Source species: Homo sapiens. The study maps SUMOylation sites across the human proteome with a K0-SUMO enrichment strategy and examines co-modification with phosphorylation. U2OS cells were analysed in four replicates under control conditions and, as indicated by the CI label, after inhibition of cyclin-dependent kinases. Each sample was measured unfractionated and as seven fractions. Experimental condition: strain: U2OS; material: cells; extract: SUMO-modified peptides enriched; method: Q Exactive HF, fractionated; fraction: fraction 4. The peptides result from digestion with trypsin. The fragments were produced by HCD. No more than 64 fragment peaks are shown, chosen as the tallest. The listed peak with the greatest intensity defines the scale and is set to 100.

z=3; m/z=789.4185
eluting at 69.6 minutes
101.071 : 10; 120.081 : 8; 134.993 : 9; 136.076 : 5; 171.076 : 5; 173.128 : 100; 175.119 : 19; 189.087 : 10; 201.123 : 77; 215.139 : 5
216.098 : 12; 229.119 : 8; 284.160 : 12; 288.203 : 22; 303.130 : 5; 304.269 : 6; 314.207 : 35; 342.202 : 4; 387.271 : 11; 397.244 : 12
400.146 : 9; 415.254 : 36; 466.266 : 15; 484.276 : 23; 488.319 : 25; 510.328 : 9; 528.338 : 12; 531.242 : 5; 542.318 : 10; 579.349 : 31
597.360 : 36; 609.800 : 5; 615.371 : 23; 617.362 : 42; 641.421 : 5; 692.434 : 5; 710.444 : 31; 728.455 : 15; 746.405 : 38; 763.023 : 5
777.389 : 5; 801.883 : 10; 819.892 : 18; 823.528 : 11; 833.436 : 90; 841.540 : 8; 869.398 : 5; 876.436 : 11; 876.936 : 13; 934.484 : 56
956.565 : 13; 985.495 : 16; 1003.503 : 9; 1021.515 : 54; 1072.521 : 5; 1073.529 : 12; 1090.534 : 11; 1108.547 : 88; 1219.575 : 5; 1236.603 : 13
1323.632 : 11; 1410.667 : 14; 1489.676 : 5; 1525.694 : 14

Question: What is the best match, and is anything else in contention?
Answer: SILTSLLLN(deam)SSQSSTSEETVLR
Chance of being right: 98%

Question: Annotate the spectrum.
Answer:
| m/z | ion |
|---|---|
| 173.128 | a2 |
| 833.436 | y7 |
| 1108.547 | y10 |
| 201.123 | b2 |
| 934.484 | y8 |
| 1021.515 | y9 |
| 617.362 | y5 |
| 746.405 | y6 |
| 597.360 | b6-H2O |
| 415.254 | b4 |
| 314.207 | b3 |
| 710.444 | b7-H2O |
| 488.319 | y4 |
| 484.276 | b5-H2O |
| 615.371 | b6 |
| 288.203 | y2 |
| 175.119 | y1 |
| 819.892 | y15++ |
| 728.455 | b7 |
| 1410.667 | y13 |
| 1525.694 | y14 |
| 1236.603 | y11 |
| 876.936 | y16++ iso1 |
| 956.565 | b9 |
| 397.244 | b4-H2O |
| 216.098 | internal SQ |
| 1323.632 | y12 |
| 1090.534 | y10-H2O |
| 387.271 | y3 |
| 876.436 | y16++ |
| 823.528 | b8-H2O |
| 101.071 | immonium Q |
| 189.087 | internal TS |
| 1003.503 | y9-H2O |
| 229.119 | internal LN(deam) |
| 841.540 | b8 |
| 303.130 | internal SSQ |
| 171.076 | internal TS-H2O |
| 215.139 | internal LT |
| 609.800 | y11-H2O++ |
| 1219.575 | y11-NH3 |
| 342.202 | internal LLN(deam) |

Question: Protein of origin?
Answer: Transcription intermediary factor 1-alpha (TRIM24, O15164), residues 758 to 779.

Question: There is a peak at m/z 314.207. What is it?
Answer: m/z 314.207: b3, the first 3 residues (SIL), charge 1+.

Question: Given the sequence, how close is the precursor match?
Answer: Taking 789.4147 as the calculated m/z, the error equals +4.8 ppm.

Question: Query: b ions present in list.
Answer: b2, b3, b4, b6, b7, b8 and b9.